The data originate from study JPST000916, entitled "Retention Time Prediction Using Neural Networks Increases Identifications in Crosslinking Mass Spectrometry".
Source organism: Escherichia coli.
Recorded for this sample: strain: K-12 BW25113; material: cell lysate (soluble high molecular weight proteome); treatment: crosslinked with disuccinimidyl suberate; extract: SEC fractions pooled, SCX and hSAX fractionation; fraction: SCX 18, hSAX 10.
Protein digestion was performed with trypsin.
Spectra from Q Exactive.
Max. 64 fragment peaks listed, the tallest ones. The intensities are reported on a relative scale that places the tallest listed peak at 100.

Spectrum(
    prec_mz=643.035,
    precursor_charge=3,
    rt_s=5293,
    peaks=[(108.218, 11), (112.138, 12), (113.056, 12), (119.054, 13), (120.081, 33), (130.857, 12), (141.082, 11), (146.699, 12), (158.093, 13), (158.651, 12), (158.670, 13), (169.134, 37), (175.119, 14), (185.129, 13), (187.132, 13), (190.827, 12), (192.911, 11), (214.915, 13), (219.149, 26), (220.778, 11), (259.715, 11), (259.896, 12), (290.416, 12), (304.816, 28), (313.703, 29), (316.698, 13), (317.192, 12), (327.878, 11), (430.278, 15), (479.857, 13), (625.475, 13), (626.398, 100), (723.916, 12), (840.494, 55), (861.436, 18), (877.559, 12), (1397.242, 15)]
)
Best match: FVSEDVLALLDVPVLAAR
Probability correct: 90%
Close rivals: none
PTMs: none | Formula: C89H147N21O26 | Intensity explained: 48% | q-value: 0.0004 | Source protein: RecBCD enzyme subunit RecC (recC, P07648) | Protein positions: 465-482 | Taxon: Escherichia coli | Precursor neutral mass: 1926.083 Da | Residues whose order the peaks leave open: F1-A8, D11-V12, P13-V14
Assigned peaks: 120.081 -> F immonium | 158.093 -> y1-NH3 | 175.119 -> y1 | 185.129 -> LA internal | 219.149 -> a2 | 313.703 -> y6++ | 317.192 -> y3 | 430.278 -> y4 | 626.398 -> y6 | 840.494 -> y8 | 861.436 -> b8